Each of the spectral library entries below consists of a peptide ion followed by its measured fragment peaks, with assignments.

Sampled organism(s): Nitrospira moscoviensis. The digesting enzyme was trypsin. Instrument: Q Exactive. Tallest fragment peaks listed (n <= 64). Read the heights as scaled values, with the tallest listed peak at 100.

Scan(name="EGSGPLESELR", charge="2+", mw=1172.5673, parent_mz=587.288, ions={84.044: (18, "imm E-H2O"), 84.081: 9, 86.096: (77, "imm L/I"), 92.918: 6, 102.055: (33, "a1"), 115.086: 10, 117.603: 12, 127.086: (15, "internal GP-CO"), 129.102: 10, 129.921: 7, 145.060: (8, "internal GS"), 145.208: 6, 153.597: 10, 155.081: (19, "internal GP"), 158.091: (10, "y1-NH3"), 158.226: 7, 159.075: (7, "a2"), 169.060: (27, "b2-H2O"), 175.118: (53, "y1"), 181.061: 8, 183.112: 11, 183.148: (42, "internal PL-CO"), 187.071: (16, "b2"), 191.793: 7, 199.070: (15, "internal ES-H2O"), 201.123: 9, 209.068: 6, 211.143: (14, "internal PL"), 217.081: (11, "internal ES"), 227.065: 22, 228.096: 15, 228.132: 9, 238.081: 20, 245.075: 30, 256.091: (24, "b3-H2O"), 267.108: 20, 271.174: (7, "y2-NH3"), 272.121: 11, 288.200: (46, "y2"), 295.101: 20, 313.113: (30, "b4-H2O"), 347.200: 18, 352.671: 22, 382.168: 9, 397.203: (7, "internal GPLE"), 410.165: (20, "b5-H2O"), 417.242: (13, "y3"), 422.229: (32, "y7++"), 470.392: 8, 476.241: 12, 504.275: (86, "y4"), 505.272: 22, 607.287: 9, 615.302: (15, "y5-H2O"), 633.315: (100, "y5"), 704.225: 7, 704.336: 91, 746.395: (46, "y6"), 818.379: 14, 836.266: 8, 843.448: (51, "y7"), 900.460: (19, "y8"), 901.475: 9, 987.496: (12, "y9")})
P(correct): 99%

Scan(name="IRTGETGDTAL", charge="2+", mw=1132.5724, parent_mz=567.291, ions={84.045: (3, "imm E-H2O"), 86.097: (100, "imm L/I"), 88.040: (4, "imm D"), 101.071: 3, 102.055: (3, "imm E"), 127.086: 3, 132.101: (90, "y1"), 145.096: (15, "internal TA-CO"), 157.133: 9, 159.076: (10, "internal TG"), 171.076: 4, 173.055: (4, "internal GD"), 173.091: (17, "internal TA"), 189.086: (3, "internal DT-CO"), 199.070: (15, "internal DT-H2O"), 203.138: (48, "y2"), 209.050: 3, 217.081: (9, "internal DT"), 238.082: 6, 253.164: (24, "b2-NH3"), 256.091: (18, "internal TGD-H2O"), 270.108: (4, "internal TGE-H2O"), 270.191: (14, "b2"), 274.101: (13, "internal TGD"), 288.117: (5, "internal TGE"), 320.673: (3, "b6-H2O++"), 349.184: (6, "b7-H2O++"), 357.140: 6, 358.189: (5, "b7++"), 375.149: (3, "internal TGDT"), 389.165: (4, "internal TGET"), 406.697: (5, "b8-H2O++"), 415.702: (5, "b8++"), 428.259: (3, "b4"), 443.223: 5, 444.216: (3, "internal RTGE"), 448.216: 8, 457.220: (13, "b9-H2O++"), 466.225: (21, "b9++"), 478.740: 7, 529.304: (6, "a5"), 543.202: 3, 557.301: (32, "b5"), 614.324: 4, 630.350: (4, "a6"), 640.335: (7, "b6-H2O"), 658.348: (17, "b6"), 687.374: (3, "a7"), 697.357: (4, "b7-H2O"), 715.369: (24, "b7"), 732.389: 4, 800.345: 4, 812.379: (5, "b8-H2O"), 830.395: (86, "b8"), 887.420: 13, 903.454: (11, "a9"), 904.441: 3, 913.431: (40, "b9-H2O"), 930.448: 4, 931.445: (27, "b9"), 958.444: 5, 974.481: (19, "a10"), 984.465: (3, "b10-H2O"), 1002.479: (16, "b10")})
P(correct): 99%

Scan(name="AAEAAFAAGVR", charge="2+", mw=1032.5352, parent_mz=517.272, ions={72.081: (27, "imm V"), 72.625: 11, 74.060: 7, 83.061: 14, 84.045: (15, "imm E-H2O"), 84.081: 19, 86.097: 100, 101.071: 8, 102.055: (28, "imm E"), 104.053: 5, 110.071: 15, 112.087: (9, "imm R-NH3"), 114.042: 6, 115.086: (46, "a2"), 116.070: 5, 120.080: (21, "imm F"), 129.102: 36, 130.085: 13, 136.075: 23, 143.081: (63, "b2"), 143.117: 6, 147.112: 23, 157.096: 8, 158.091: (14, "y1-NH3"), 173.092: 10, 173.128: 5, 175.118: (53, "y1"), 196.144: 91, 201.086: 17, 204.949: 6, 213.086: 7, 215.138: 9, 219.114: 6, 224.138: 46, 230.149: 7, 239.093: 6, 246.941: 5, 247.947: 5, 248.159: 34, 254.112: (5, "b3-H2O"), 270.181: 6, 272.123: (29, "b3"), 288.201: 10, 298.139: 5, 300.116: 5, 305.179: 5, 307.968: 9, 317.193: 8, 331.206: (10, "y3"), 337.220: 8, 340.931: 5, 343.159: (12, "b4"), 361.241: 11, 371.227: 9, 402.245: (20, "y4"), 433.239: 7, 473.282: (28, "y5"), 533.264: 23, 620.349: (37, "y6"), 691.385: (34, "y7"), 696.326: 21, 762.421: (31, "y8"), 809.407: 30, 891.453: 10})
P(correct): 99%

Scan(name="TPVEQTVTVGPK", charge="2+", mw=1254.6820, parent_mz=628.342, ions={101.071: (30, "imm Q"), 102.055: (21, "imm E"), 112.087: 14, 120.081: 14, 127.086: (10, "internal GP-CO"), 129.102: (65, "y1-H2O"), 130.086: (31, "y1-NH3"), 136.075: 8, 147.112: (41, "y1"), 153.101: 9, 155.081: (14, "internal GP"), 157.133: 12, 167.081: 12, 169.133: (100, "internal PV-CO"), 171.112: (75, "a2"), 175.118: 47, 177.101: 16, 185.092: 10, 185.128: 26, 197.127: (46, "internal PV"), 199.107: (66, "b2"), 200.139: 11, 201.122: (20, "internal TV"), 205.096: 8, 218.149: 49, 240.096: 11, 244.164: (32, "y2"), 280.164: (14, "b3-H2O"), 296.124: 10, 298.175: (32, "b3"), 301.186: (85, "y3"), 314.133: 9, 326.169: (16, "internal PVE"), 329.180: (13, "internal QTV"), 361.079: 25, 378.179: 9, 389.074: 19, 400.258: (22, "y4"), 427.217: (19, "b4"), 501.301: (39, "y5"), 523.247: 8, 531.273: 16, 557.302: 48, 577.822: (21, "y11++"), 600.364: (17, "y6"), 611.357: 19, 619.340: (11, "parent-H2O++"), 622.325: 9, 622.984: 9, 623.316: 9, 696.447: 29, 701.416: (44, "y7"), 724.441: 49, 768.331: 19, 812.438: 15, 829.474: (34, "y8"), 940.499: (13, "y9-H2O"), 941.492: (14, "y9-NH3"), 958.516: (85, "y9"), 960.503: 11, 1009.558: 15, 1037.564: 26, 1057.581: (32, "y10"), 1058.572: 13})
P(correct): 90%

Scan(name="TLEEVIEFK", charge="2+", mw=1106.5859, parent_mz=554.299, ions={79.490: 5, 84.045: (7, "imm E-H2O"), 84.081: (10, "imm K-NH3"), 86.097: (43, "imm L/I"), 88.039: 5, 88.160: 5, 92.906: 5, 101.071: 9, 102.055: (6, "imm E"), 120.081: (7, "imm F"), 128.106: 4, 129.102: (10, "y1-H2O"), 130.085: (7, "y1-NH3"), 136.076: 5, 143.118: 5, 147.112: (10, "y1"), 153.575: 5, 175.119: 5, 176.737: 4, 183.112: 8, 185.164: (12, "internal VI-CO"), 187.143: (100, "a2"), 200.139: 15, 209.046: 6, 213.159: (5, "internal VI"), 215.138: (18, "b2"), 229.152: 10, 240.096: 6, 243.132: (8, "internal LE"), 259.091: (5, "internal EE"), 294.179: (21, "y2"), 312.153: 5, 326.206: 13, 342.201: (5, "internal EVI"), 343.372: 4, 358.159: (7, "internal EEV"), 405.210: (9, "y3-H2O"), 423.223: (11, "y3"), 470.335: 6, 472.000: 5, 635.375: (6, "y5"), 708.781: 5, 893.455: (12, "y7"), 922.661: 5, 971.024: 6})
P(correct): 99%